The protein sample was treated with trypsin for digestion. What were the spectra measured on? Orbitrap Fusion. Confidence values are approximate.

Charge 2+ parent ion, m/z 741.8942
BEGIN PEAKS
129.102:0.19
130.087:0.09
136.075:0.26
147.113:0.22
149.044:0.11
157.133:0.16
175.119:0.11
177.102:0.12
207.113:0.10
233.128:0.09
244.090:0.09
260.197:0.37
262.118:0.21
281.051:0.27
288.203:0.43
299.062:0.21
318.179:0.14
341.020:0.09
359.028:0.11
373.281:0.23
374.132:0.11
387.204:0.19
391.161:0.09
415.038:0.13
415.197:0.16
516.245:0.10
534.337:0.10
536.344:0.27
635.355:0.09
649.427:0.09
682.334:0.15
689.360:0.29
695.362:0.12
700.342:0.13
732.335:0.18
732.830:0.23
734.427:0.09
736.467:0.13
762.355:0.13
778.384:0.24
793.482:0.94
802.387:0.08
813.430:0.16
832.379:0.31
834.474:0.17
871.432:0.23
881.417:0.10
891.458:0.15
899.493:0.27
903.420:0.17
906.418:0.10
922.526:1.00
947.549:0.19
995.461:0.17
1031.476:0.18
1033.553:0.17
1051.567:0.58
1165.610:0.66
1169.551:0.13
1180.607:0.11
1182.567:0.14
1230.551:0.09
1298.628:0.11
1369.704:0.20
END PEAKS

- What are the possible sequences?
  LGFNEEGSLYILK [near certain, 99%]

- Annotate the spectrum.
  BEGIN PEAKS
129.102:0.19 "y1-H2O"
130.087:0.09 "y1-NH3"
136.075:0.26 "imm Y"
147.113:0.22 "y1"
149.044:0.11 "unassigned"
157.133:0.16 "unassigned"
175.119:0.11 "unassigned"
177.102:0.12 "unassigned"
207.113:0.10 "unassigned"
233.128:0.09 "unassigned"
244.090:0.09 "unassigned"
260.197:0.37 "y2"
262.118:0.21 "int. FN"
281.051:0.27 "unassigned"
288.203:0.43 "unassigned"
299.062:0.21 "unassigned"
318.179:0.14 "b3"
341.020:0.09 "unassigned"
359.028:0.11 "unassigned"
373.281:0.23 "y3"
374.132:0.11 "unassigned"
387.204:0.19 "unassigned"
391.161:0.09 "int. FNE"
415.038:0.13 "unassigned"
415.197:0.16 "b4-NH3"
516.245:0.10 "unassigned"
534.337:0.10 "unassigned"
536.344:0.27 "y4"
635.355:0.09 "unassigned"
649.427:0.09 "y5"
682.334:0.15 "unassigned"
689.360:0.29 "unassigned"
695.362:0.12 "unassigned"
700.342:0.13 "unassigned"
732.335:0.18 "unassigned"
732.830:0.23 "unassigned"
734.427:0.09 "unassigned"
736.467:0.13 "y6"
762.355:0.13 "unassigned"
778.384:0.24 "unassigned"
793.482:0.94 "y7"
802.387:0.08 "unassigned"
813.430:0.16 "unassigned"
832.379:0.31 "unassigned"
834.474:0.17 "unassigned"
871.432:0.23 "unassigned"
881.417:0.10 "unassigned"
891.458:0.15 "unassigned"
899.493:0.27 "unassigned"
903.420:0.17 "unassigned"
906.418:0.10 "unassigned"
922.526:1.00 "y8"
947.549:0.19 "unassigned"
995.461:0.17 "unassigned"
1031.476:0.18 "unassigned"
1033.553:0.17 "y9-H2O"
1051.567:0.58 "y9"
1165.610:0.66 "y10"
1169.551:0.13 "unassigned"
1180.607:0.11 "unassigned"
1182.567:0.14 "unassigned"
1230.551:0.09 "unassigned"
1298.628:0.11 "unassigned"
1369.704:0.20 "y12"
END PEAKS
Apparently also in the isolation window: SSVKTLAFLFTGAAGADAEAGGGK, charge 3, m/z 742.72; its peaks: y10 832.38, b8 834.47, y11 903.42, y13 1031.48